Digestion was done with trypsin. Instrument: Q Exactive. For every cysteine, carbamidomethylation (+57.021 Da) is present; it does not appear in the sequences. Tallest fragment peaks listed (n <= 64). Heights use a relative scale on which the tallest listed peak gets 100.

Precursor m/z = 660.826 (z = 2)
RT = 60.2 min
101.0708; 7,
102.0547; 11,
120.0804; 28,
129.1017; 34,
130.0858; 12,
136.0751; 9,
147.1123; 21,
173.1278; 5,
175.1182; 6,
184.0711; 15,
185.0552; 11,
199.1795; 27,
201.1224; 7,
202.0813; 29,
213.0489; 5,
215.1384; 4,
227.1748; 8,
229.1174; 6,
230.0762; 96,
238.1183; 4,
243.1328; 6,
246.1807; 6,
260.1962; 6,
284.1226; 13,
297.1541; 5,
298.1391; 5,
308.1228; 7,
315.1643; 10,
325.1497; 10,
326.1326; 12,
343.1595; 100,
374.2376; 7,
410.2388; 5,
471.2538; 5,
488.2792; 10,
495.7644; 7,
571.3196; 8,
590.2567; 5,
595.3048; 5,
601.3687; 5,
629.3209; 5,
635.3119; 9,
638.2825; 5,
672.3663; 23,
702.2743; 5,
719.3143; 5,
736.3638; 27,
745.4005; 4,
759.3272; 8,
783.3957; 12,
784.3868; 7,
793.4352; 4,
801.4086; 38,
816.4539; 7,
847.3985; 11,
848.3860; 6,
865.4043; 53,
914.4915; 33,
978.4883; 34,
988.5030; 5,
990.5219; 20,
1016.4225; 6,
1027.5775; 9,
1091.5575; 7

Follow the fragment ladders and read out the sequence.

The precursor appears at m/z 660.826 with charge 2+; its neutral mass is 1319.637 Da.

y ladder (C-terminus first), start = water + proton (19.018):
y1 147.1123: +128.0945 = K
y2 260.1962: +113.0839 = L/I
y3 374.2376: +114.0414 = N
y4 488.2792: +114.0416 = N
y5 635.3119: +147.0327 = M(+15.99)
y6 736.3638: +101.0519 = T
y7 865.4043: +129.0405 = E
y8 978.4883: +113.0840 = L/I
Last y ion to MH+: 342.16 = a stretch of undetermined residues

Stepping through the b ions from the N-terminus, beginning from a proton (1.007):
b2 230.0762: +229.0689 = a gap (could be D + N, in either order)
b3 343.1595: +113.0833 = L/I

From these steps alone: {229.0689}LLETM[+15.9949]NNLK. Read L as L or I.

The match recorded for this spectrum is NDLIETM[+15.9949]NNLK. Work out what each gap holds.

229.0689 = ND (calculated 229.070)
Peptide mass: 1319.639 Da (calculated).

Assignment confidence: confident, 99%
Assignments: 102.05 (Imm-E) | 129.10 (y1-H2O) | 130.09 (y1-NH3) | 147.11 (y1) | 199.18 (LI-CO internal) | 201.12 (DL-CO internal) | 202.08 (a2) | 213.05 (b2-NH3) | 215.14 (IE-CO internal) | 227.17 (LI internal) | 229.12 (DL internal) | 230.08 (b2) | 243.13 (IE internal) | 260.20 (y2) | 315.16 (a3) | 325.15 (b3-H2O) | 326.13 (b3-NH3) | 343.16 (b3) | 374.24 (y3) | 471.25 (y4-NH3) | 488.28 (y4) | 571.32 (y5-CH4SO) | 635.31 (y5) | 672.37 (y6-CH4SO) | 736.36 (y6) | 801.41 (y7-CH4SO) | 847.40 (y7-H2O) | 848.39 (y7-NH3) | 865.40 (y7) | 914.49 (y8-CH4SO) | 978.49 (y8) | 1027.58 (y9-CH4SO)